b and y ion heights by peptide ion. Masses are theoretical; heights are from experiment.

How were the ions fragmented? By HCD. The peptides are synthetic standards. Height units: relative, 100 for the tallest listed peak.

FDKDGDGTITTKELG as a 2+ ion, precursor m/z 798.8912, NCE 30
189.123:8 (y2),
263.103:9 (b2),
391.198:11 (b3),
446.261:28 (y4),
506.225:41 (b4),
547.309:25 (y5),
640.312:15 (b12²⁺),
648.356:25 (y6),
667.844:33 (y13²⁺),
678.273:40 (b6),
704.833:100 (b13²⁺),
725.357:11 (y14²⁺),
761.375:55 (b14²⁺),
836.342:10 (b8),
919.509:24 (y9),
949.426:26 (b9),
1091.558:21 (y11),
1151.521:24 (b11),
1206.585:28 (y12),
1279.616:17 (b12)

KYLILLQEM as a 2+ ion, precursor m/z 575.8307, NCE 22
150.058:62 (y1),
279.101:50 (y2),
292.166:6 (b2),
372.755:11 (b6²⁺),
405.250:23 (b3),
407.159:49 (y3),
436.784:15 (b7²⁺),
501.305:31 (b8²⁺),
518.334:95 (b4),
520.244:41 (y4),
631.418:88 (b5),
633.328:55 (y5),
744.502:83 (b6),
746.412:15 (y6),
859.496:3 (y7),
872.560:100 (b7),
1001.603:66 (b8)

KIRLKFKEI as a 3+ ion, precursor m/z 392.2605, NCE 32
132.102:68 (y1),
242.186:7 (b2),
261.145:5 (y2),
389.239:7 (y3),
393.771:61 (b6²⁺),
398.287:17 (b3),
457.819:39 (b7²⁺),
467.298:54 (y7²⁺),
511.371:68 (b4),
522.340:15 (b8²⁺),
523.840:100 (y8²⁺),
536.308:7 (y4),
639.466:29 (b5),
664.403:5 (y5),
786.535:93 (b6),
933.588:17 (y7)

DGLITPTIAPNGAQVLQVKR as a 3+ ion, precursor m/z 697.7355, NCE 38
173.056:8 (b2),
175.119:20 (y1),
286.140:56 (b3),
303.214:3 (y2),
399.224:5 (b4),
402.282:6 (y3),
499.809:2 (y9²⁺),
500.271:2 (b5),
530.341:9 (y4),
556.830:2 (y10²⁺),
605.357:26 (y11²⁺),
640.875:17 (y12²⁺),
643.425:20 (y5),
697.417:6 (y13²⁺),
742.493:14 (y6),
870.552:18 (y7),
941.589:5 (y8),
998.611:15 (y9),
1112.653:13 (y10),
1209.706:100 (y11),
1280.743:30 (y12),
1393.827:5 (y13),
1494.875:2 (y14)

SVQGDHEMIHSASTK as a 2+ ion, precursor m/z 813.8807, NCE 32
147.113:24 (y1),
187.108:41 (b2),
248.160:35 (y2),
315.166:24 (b3),
335.193:71 (y3),
406.230:53 (y4),
487.215:18 (b5),
493.262:88 (y5),
567.753:41 (b10²⁺),
570.777:65 (y10²⁺),
611.269:35 (b11²⁺),
624.274:35 (b6),
630.321:100 (y6),
646.788:35 (b12²⁺),
656.801:59 (y12²⁺),
690.304:35 (b13²⁺),
720.830:76 (y13²⁺),
740.828:18 (b14²⁺),
743.405:29 (y7),
753.316:47 (b7),
770.365:24 (y14²⁺),
874.445:47 (y8),
884.357:59 (b8),
997.441:59 (b9),
1003.488:47 (y9),
1134.500:47 (b10),
1140.547:47 (y10),
1221.532:18 (b11),
1255.574:18 (y11),
1292.569:24 (b12),
1312.595:82 (y12),
1440.654:24 (y13)

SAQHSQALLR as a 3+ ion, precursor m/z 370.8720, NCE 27
159.076:58 (b2),
175.119:78 (y1),
201.147:5 (y3²⁺),
256.117:5 (b5²⁺),
288.203:83 (y2),
320.146:6 (b6²⁺),
355.664:6 (b7²⁺),
401.287:69 (y3),
412.741:57 (y7²⁺),
424.194:11 (b4),
472.324:82 (y4),
476.770:8 (y8²⁺),
512.288:45 (y9²⁺),
600.383:25 (y5),
639.284:5 (b6),
687.415:100 (y6),
710.322:7 (b7),
824.474:23 (y7)

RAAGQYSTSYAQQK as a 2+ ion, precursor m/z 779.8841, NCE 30
147.113:30 (y1),
275.171:40 (y2),
403.230:20 (y3),
474.267:30 (y4),
484.263:20 (b5),
578.773:20 (b11²⁺),
637.330:10 (y5),
647.326:20 (b6),
706.831:20 (b13²⁺),
734.358:20 (b7),
835.406:20 (b8),
922.438:40 (b9),
1085.501:60 (b10),
1156.538:80 (b11),
1284.597:100 (b12),
1412.655:30 (b13)

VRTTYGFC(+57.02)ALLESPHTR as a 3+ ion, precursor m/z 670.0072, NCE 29
175.119:20 (y1),
255.643:6 (y4²⁺),
276.167:4 (y2),
299.159:5 (y5²⁺),
363.680:5 (y6²⁺),
413.216:9 (b7²⁺),
420.222:11 (y7²⁺),
476.764:9 (y8²⁺),
493.232:11 (b8²⁺),
510.278:34 (y4),
512.283:6 (y9²⁺),
528.750:20 (b9²⁺),
585.292:15 (b10²⁺),
597.310:68 (y5),
621.336:13 (b5),
678.357:22 (b6),
726.353:100 (y6),
825.425:29 (b7),
839.437:94 (y7),
952.521:34 (y8),
985.456:9 (b8),
1023.558:18 (y9),
1056.493:60 (b9),
1169.577:44 (b10),
1183.589:5 (y10)

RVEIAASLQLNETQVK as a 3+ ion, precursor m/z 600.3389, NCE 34
147.113:78 (y1),
246.181:15 (y2),
374.240:10 (y3),
385.219:12 (b3),
475.287:26 (y4),
498.303:29 (b4),
569.341:31 (b5),
604.330:17 (y5),
640.378:49 (b6),
718.373:73 (y6),
727.410:100 (b7),
831.457:63 (y7),
840.494:35 (b8),
959.516:25 (y8),
968.552:38 (b9)

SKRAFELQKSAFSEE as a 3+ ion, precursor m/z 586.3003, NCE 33
148.060:100 (y1),
216.134:2 (b2),
277.103:6 (y2),
360.195:6 (b6²⁺),
364.135:5 (y3),
372.235:5 (b3),
416.737:10 (b7²⁺),
443.272:2 (b4),
480.767:8 (b8²⁺),
544.814:9 (b9²⁺),
588.330:16 (b10²⁺),
590.341:9 (b5),
623.849:19 (b11²⁺),
697.383:27 (b12²⁺),
719.383:27 (b6),
740.899:26 (b13²⁺),
797.368:6 (y7),
805.420:17 (b14²⁺),
832.468:16 (b7),
925.426:2 (y8),
960.526:31 (b8),
1038.510:1 (y9),
1088.621:4 (b9),
1175.653:2 (b10),
1246.690:1 (b11)